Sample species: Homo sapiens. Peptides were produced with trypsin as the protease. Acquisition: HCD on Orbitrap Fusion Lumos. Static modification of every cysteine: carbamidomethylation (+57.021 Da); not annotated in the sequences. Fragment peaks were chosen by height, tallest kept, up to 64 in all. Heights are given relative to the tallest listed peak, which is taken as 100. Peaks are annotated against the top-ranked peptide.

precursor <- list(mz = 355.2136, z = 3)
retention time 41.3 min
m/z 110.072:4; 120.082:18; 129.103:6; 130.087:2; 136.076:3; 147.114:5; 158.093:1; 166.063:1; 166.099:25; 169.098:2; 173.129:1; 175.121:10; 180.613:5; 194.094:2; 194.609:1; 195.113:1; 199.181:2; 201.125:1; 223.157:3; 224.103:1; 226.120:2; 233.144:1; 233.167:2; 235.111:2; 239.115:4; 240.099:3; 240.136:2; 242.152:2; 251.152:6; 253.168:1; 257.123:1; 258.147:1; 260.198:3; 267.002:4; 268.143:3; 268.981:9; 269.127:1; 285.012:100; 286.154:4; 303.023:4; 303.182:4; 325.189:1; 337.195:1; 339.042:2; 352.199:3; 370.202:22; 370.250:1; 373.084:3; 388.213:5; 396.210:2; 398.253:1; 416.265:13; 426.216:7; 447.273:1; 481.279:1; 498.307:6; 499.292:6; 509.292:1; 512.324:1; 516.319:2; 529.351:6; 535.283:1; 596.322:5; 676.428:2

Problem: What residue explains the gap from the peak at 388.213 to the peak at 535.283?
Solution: The residue matching the gap of 147.070 is phenylalanine (F), residue mass 147.068.

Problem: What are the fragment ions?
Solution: {"y1": 175.121, "y2": 303.182, "y3": 416.265, "y4": 529.351, "y5": 676.428, "b2": 251.152, "b3": 388.213, "b3 2+": 194.609, "b4": 535.283, "b4 2+": 268.143, "y1-NH3": 158.093, "y2-NH3": 286.154, "y3-H2O": 398.253, "y4-NH3": 512.324, "b2-H2O": 233.144, "b3-H2O": 370.202, "a2": 223.157, "imm H": 110.072, "imm F": 120.082}

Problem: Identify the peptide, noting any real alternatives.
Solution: HLHFIIQR
Certainty: 99%

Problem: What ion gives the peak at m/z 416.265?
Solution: Identity of m/z 416.265: y3 - the last 3 residues (IQR), charge 1+.

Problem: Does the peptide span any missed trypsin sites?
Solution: None present.

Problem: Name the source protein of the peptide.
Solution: Cap-specific mRNA (nucleoside-2'-O-)-methyltransferase 2 (CMTR2, Q8IYT2), residues 750 to 757.

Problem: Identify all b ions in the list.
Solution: b2, b3 and b4.